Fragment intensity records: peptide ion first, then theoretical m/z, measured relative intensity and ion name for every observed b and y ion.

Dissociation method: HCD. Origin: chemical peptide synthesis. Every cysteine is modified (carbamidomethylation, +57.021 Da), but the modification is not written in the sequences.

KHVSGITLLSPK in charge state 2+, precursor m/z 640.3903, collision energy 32
147.113 | 100 <y1>; 244.166 | 579 <y2>; 266.161 | 250 <b2>;
331.198 | 300 <y3>; 362.211 | 10 <b7(2+)>; 365.230 | 190 <b3>;
418.753 | 20 <b8(2+)>; 444.282 | 90 <y4>; 452.262 | 40 <b4>;
557.366 | 50 <y5>; 567.338 | 110 <b11(2+)>; 576.343 | 999 <y11(2+)>;
622.367 | 70 <b6>; 658.413 | 70 <y6>; 723.415 | 20 <b7>;
828.519 | 120 <y8>; 836.499 | 60 <b8>; 915.551 | 689 <y9>;
949.583 | 80 <b9>; 1014.619 | 689 <y10>; 1036.615 | 140 <b10>;
1151.678 | 100 <y11>

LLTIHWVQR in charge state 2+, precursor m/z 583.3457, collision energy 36
175.119 | 300 <y1>; 227.175 | 400 <b2>; 303.178 | 100 <y2>;
328.223 | 240 <b3>; 363.196 | 699 <y5(2+)>; 402.246 | 220 <y3>;
419.738 | 60 <y6(2+)>; 470.262 | 160 <y7(2+)>; 526.804 | 100 <y8(2+)>;
588.325 | 819 <y4>; 725.384 | 999 <y5>; 838.468 | 290 <y6>;
939.516 | 649 <y7>; 1052.600 | 90 <y8>

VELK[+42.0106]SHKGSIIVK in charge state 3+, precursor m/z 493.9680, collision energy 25
147.113 | 40 <y1>; 229.118 | 200 <b2>; 246.181 | 20 <y2>;
342.202 | 10 <b3>; 372.753 | 20 <y7(2+)>; 432.751 | 10 <b7(2+)>;
441.282 | 10 <y8(2+)>; 484.798 | 50 <y9(2+)>; 561.319 | 10 <b10(2+)>;
569.851 | 130 <y10(2+)>; 616.403 | 30 <y6>; 617.861 | 50 <b11(2+)>;
626.393 | 999 <y11(2+)>; 667.396 | 40 <b12(2+)>; 690.914 | 509 <y12(2+)>;
968.589 | 10 <y9>

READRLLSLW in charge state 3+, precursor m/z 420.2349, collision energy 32
205.097 | 350 <y1>; 286.151 | 10 <b2>; 314.662 | 120 <b5(2+)>;
318.181 | 10 <y2>; 371.204 | 60 <b6(2+)>; 427.746 | 150 <b7(2+)>;
471.262 | 999 <b8(2+)>; 472.215 | 60 <b4>; 527.804 | 310 <b9(2+)>;
854.484 | 10 <b7>; 941.516 | 30 <b8>

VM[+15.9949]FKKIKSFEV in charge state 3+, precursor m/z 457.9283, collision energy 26
118.086 | 330 <y1>; 247.111 | 80 <b2>; 325.688 | 20 <b5(2+)>;
382.230 | 40 <b6(2+)>; 394.180 | 20 <b3>; 446.278 | 20 <b7(2+)>;
489.794 | 30 <b8(2+)>; 563.328 | 240 <b9(2+)>; 609.324 | 30 <y5>;
627.849 | 999 <b10(2+)>; 636.855 | 300 <y10(2+)>; 650.369 | 20 <b5>;
722.408 | 30 <y6>; 763.453 | 20 <b6>; 850.503 | 10 <y7>;
891.548 | 10 <b7>

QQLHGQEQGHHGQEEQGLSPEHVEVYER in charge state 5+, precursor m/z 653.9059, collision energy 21
514.923 | 143 <y13(3+)>; 575.256 | 357 <b15(3+)>; 579.283 | 357 <y9(2+)>;
617.942 | 357 <b16(3+)>; 622.799 | 642 <y10(2+)>; 636.949 | 214 <b17(3+)>;
679.341 | 214 <y11(2+)>; 695.336 | 71 <y5>; 707.852 | 999 <y12(2+)>;
771.881 | 214 <y13(2+)>; 862.380 | 143 <b15(2+)>

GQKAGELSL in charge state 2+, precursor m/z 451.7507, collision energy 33
132.102 | 839 <y1>; 186.087 | 220 <b2>; 219.134 | 999 <y2>;
286.145 | 20 <b6(2+)>; 314.182 | 30 <b3>; 332.218 | 20 <y3>;
342.687 | 10 <b7(2+)>; 385.219 | 120 <b4>; 386.203 | 170 <b8(2+)>;
442.241 | 50 <b5>; 571.283 | 350 <b6>; 684.367 | 280 <b7>;
717.414 | 310 <y7>; 771.400 | 110 <b8>

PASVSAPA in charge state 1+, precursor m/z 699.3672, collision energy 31
169.097 | 326 <b2>; 187.108 | 727 <y2>; 256.129 | 999 <b3>;
258.145 | 119 <y3>; 345.177 | 119 <y4>; 355.198 | 380 <b4>;
442.230 | 380 <b5>; 513.267 | 543 <b6>

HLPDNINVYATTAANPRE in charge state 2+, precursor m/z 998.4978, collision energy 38
148.060 | 30 <y1>; 251.150 | 999 <b2>; 401.214 | 270 <y3>;
515.257 | 70 <y4>; 577.273 | 30 <b5>; 586.294 | 80 <y5>;
657.331 | 100 <y6>; 758.379 | 80 <y7>; 859.427 | 160 <y8>;
930.464 | 230 <y9>; 1093.527 | 380 <y10>; 1192.596 | 190 <y11>;
1306.639 | 280 <y12>; 1419.723 | 70 <y13>; 1533.766 | 150 <y14>;
1648.792 | 50 <y15>; 1745.845 | 400 <y16>

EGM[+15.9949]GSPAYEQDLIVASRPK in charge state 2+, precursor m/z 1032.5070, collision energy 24
400.267 | 120 <y3>; 478.160 | 210 <b5>; 487.299 | 360 <y4>;
558.336 | 699 <y5>; 657.404 | 539 <y6>; 770.488 | 200 <y7>;
793.930 | 999 <y14(2+)>; 809.313 | 180 <b8>; 837.446 | 150 <y15(2+)>;
865.957 | 120 <y16(2+)>; 883.572 | 360 <y8>; 938.356 | 150 <b9>;
939.475 | 250 <y17(2+)>; 959.454 | 120 <b18(2+)>; 1126.658 | 220 <y10>;
1181.442 | 120 <b11>; 1255.700 | 290 <y11>; 1418.764 | 350 <y12>;
1506.678 | 120 <b14>; 1586.854 | 789 <y14>

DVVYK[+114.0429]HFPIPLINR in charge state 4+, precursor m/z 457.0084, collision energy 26
175.119 | 70 <y1>; 201.627 | 40 <y3(2+)>; 215.103 | 390 <b2>;
289.162 | 300 <y2>; 306.695 | 599 <y5(2+)>; 314.171 | 140 <b3>;
367.522 | 20 <b8(3+)>; 402.246 | 969 <y3>; 411.763 | 20 <y7(2+)>;
437.568 | 40 <b10(3+)>; 477.234 | 30 <b4>; 502.253 | 20 <b7(2+)>;
515.330 | 400 <y4>; 537.644 | 20 <y12(3+)>; 550.780 | 110 <b8(2+)>;
607.322 | 470 <b9(2+)>; 612.383 | 999 <y5>; 655.848 | 90 <b10(2+)>;
674.896 | 20 <y10(2+)>; 712.390 | 110 <b11(2+)>; 822.520 | 30 <y7>;
1003.500 | 30 <b7>; 1213.636 | 20 <b9>

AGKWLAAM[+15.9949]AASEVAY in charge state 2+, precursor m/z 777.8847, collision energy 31
182.081 | 999 <y1>; 253.118 | 854 <y2>; 257.161 | 159 <b3>;
352.187 | 87 <y3>; 423.221 | 188 <b8(2+)>; 443.240 | 188 <b4>;
458.739 | 391 <b9(2+)>; 494.258 | 232 <b10(2+)>; 537.774 | 116 <b11(2+)>;
556.324 | 521 <b5>; 602.295 | 145 <b12(2+)>; 627.361 | 478 <b6>;
651.829 | 29 <b13(2+)>; 698.398 | 376 <b7>; 845.434 | 232 <b8>;
916.471 | 232 <b9>; 987.508 | 304 <b10>; 1074.540 | 101 <b11>;
1203.583 | 376 <b12>; 1302.651 | 116 <b13>